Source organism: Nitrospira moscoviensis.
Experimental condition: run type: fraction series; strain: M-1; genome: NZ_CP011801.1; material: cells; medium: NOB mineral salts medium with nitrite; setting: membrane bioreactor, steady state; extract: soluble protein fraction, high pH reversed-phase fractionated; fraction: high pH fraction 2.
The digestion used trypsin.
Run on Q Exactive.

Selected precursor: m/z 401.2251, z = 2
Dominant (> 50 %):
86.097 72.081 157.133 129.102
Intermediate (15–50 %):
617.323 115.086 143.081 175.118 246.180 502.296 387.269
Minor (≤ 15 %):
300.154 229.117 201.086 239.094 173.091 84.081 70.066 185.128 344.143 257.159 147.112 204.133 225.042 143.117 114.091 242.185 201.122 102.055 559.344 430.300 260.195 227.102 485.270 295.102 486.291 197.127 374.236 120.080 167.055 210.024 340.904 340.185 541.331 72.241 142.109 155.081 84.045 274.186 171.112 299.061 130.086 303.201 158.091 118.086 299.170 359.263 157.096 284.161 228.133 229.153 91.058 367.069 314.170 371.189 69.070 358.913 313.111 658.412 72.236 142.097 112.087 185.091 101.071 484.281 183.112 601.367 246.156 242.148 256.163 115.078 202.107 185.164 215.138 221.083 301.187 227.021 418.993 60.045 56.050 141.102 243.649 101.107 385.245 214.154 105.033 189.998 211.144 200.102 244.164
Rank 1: AIDDIVR, strong
Mods: none
Elemental formula: C34H60N10O12
Intensity explained: 52%
Backbone bonds with an ion: 5 of 6
From protein: Transcription-repair-coupling factor (mfd, A0A0K2GJ73)
Residues whose order the peaks leave open: A1-I2
Peak annotations: imm V = 72.081 | imm L/I = 86.097 | imm R-NH3 = 112.087 | a2 = 157.133 | y1-NH3 = 158.091 | y1 = 175.118 | b2 = 185.128 | int ID-CO = 201.122 | int ID = 229.117 | y2-NH3 = 257.159 | y2 = 274.186 | b3 = 300.154 | int IDD = 344.143 | y3 = 387.269 | y4-H2O = 484.281 | y4-NH3 = 485.270 | y4 = 502.296 | y5 = 617.323
Another precursor seems to contribute: AAVEALKV (2+, m/z 400.75): y1 = 118.086 | b2 = 143.081 | b3 = 242.148 | y2 = 246.180 | y3 = 359.263 | b4 = 371.189 | y4 = 430.300 | y5 = 559.344 | y6 = 658.412